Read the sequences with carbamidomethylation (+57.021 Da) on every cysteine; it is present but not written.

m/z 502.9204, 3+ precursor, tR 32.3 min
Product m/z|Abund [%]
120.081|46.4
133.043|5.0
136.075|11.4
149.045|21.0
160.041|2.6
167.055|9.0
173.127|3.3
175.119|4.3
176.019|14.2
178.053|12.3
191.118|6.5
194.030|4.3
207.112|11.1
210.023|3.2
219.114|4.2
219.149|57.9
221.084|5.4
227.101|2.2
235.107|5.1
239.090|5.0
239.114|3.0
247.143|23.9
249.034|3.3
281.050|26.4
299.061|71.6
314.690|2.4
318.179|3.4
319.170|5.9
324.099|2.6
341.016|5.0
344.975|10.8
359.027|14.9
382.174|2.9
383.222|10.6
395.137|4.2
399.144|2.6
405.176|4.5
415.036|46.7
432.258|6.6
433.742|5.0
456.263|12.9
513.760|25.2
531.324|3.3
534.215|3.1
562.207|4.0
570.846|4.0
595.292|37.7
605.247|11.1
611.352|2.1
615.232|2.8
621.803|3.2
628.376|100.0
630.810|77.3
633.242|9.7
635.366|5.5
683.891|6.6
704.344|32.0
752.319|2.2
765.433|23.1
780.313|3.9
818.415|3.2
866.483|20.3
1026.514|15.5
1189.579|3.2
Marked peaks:
mz,ion
175.119,y1 +R
319.170,y3 +SG
432.258,y4 +L
531.324,y5 +V
628.376,y6 +P
314.690,y6 2+
765.433,y7 +H
383.222,y7 2+
866.483,y8 +T
433.742,y8 2+
1026.514,y9 +C
513.760,y9 2+
1189.579,y10 +Y
595.292,y10 2+
630.810,y11 2+ +A
704.344,y12 2+ +F
247.143,b2 +VF
318.179,b3 +A
611.352,y6-NH3
621.803,y11-H2O 2+
219.149,a2
191.118,internal FA-CO
207.112,internal AY-CO
219.114,internal FA
235.107,internal AY
239.114,internal TH
324.099,internal YC
382.174,internal FAY
395.137,internal AYC
399.144,internal CTH
562.207,internal YCTH
120.081,imm. F
133.043,imm. C(cam)
136.075,imm. Y
Candidate: VFAYCTHPVLSGR, confident
Modifications: only the fixed ones | Elemental formula: C68H103N19O18S | Mass error: -3.7 ppm | Cleavages seen: 11 of 12 | Measured neutral mass: 1505.739 Da | Order taken from the database: S11-G12

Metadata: enzyme=trypsin. Fragment spectra were generated by HCD and measured on LTQ Orbitrap Elite.